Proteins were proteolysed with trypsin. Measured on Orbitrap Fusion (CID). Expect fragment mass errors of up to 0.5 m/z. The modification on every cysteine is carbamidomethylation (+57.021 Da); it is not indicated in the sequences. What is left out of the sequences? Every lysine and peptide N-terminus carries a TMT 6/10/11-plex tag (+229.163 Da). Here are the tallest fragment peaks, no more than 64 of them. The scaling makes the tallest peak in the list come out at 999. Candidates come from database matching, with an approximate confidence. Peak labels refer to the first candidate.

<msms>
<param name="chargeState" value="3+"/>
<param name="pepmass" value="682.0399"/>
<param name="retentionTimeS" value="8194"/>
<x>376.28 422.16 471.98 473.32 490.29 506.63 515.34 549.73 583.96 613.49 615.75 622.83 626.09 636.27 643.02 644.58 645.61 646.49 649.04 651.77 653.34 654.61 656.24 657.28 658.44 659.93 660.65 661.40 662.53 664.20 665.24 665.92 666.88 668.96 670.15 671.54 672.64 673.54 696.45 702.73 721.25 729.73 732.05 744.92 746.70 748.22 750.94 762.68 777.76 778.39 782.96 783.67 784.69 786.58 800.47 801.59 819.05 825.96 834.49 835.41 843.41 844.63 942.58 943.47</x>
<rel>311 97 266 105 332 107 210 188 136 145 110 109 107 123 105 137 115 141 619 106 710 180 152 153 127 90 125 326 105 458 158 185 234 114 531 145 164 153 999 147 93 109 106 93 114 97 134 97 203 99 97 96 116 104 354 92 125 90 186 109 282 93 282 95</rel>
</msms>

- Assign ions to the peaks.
  696.45	b10²⁺
653.34	y3
800.47	y4
490.29	y2
376.28	y1
843.41	b5
942.58	b6
471.98	b6²⁺
515.34	b7²⁺
657.28	b4
622.83	b9²⁺
786.58	y11²⁺
943.47	b6 isotope
801.59	y4 isotope

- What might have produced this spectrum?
  WGLAWVSSQFYNK (near certain, 99%)